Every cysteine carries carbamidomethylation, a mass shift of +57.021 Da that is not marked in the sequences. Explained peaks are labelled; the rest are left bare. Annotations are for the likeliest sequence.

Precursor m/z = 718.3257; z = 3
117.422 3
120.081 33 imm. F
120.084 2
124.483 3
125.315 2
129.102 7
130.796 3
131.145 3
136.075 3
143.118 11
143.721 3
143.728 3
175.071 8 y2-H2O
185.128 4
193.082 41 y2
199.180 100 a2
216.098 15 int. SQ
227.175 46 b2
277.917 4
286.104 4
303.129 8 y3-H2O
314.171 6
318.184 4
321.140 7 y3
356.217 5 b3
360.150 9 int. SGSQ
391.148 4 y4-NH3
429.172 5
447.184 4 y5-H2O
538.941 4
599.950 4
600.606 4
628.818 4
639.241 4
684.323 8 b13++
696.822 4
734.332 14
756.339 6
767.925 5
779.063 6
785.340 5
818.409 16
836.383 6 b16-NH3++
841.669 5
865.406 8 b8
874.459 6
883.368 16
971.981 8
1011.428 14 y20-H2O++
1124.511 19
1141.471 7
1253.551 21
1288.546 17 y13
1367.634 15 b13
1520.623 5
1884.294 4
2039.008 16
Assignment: LLEGEDAHLSSSQFSSGSQSS [very likely]
Modified residues: none; Intensity explained: 58%; Bond coverage: 6 of 20; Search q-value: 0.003; Organism: Homo sapiens

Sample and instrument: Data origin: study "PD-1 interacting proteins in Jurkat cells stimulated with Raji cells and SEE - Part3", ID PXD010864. The sample originates from Homo sapiens. Recorded for this sample: strain: Jurkat T cells with Raji B cells; material: cell lysate; extract: Strep-Tactin affinity purification of PD-1 complexes. Digestion enzyme: trypsin. The instrument was Orbitrap Fusion Lumos. Fragment peaks have been charge-reduced to 1+ wherever their charge could be determined.